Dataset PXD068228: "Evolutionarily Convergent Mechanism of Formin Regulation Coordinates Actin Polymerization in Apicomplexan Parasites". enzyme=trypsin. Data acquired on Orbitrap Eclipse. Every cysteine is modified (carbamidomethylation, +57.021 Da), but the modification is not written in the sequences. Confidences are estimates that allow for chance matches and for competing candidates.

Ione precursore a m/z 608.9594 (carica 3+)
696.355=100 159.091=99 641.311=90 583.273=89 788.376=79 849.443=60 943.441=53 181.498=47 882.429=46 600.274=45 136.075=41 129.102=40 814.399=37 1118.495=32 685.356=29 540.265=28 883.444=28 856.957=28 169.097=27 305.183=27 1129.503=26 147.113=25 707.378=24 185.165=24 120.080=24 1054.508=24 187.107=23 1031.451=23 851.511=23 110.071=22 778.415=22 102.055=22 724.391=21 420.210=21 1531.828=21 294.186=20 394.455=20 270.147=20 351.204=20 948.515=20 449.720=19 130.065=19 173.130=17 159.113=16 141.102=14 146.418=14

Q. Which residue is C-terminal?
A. Lysine, symbol K.

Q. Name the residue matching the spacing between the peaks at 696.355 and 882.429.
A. For a gap of 186.074, the match is tryptophan (W), with residue mass 186.079.

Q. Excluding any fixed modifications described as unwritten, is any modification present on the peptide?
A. No, none.

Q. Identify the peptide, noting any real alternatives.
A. KQLEADEEWIYDSAK - very strong

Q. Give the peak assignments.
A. 102.055 immonium E, 120.080 b2-H2O^2+, 129.102 y1-H2O, 136.075 immonium Y, 147.113 y1, 159.091 immonium W, 305.183 y3, 420.210 y4, 583.273 y5, 685.356 b6, 696.355 y6, 814.399 b7, 882.429 y7, 943.441 b8, 1129.503 b9

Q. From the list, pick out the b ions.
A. b6, b7, b8 and b9.

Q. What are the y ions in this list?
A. y1, y3, y4, y5, y6 and y7.

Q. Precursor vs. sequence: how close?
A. Against the calculated m/z of 608.9599, the error is -0.8 ppm.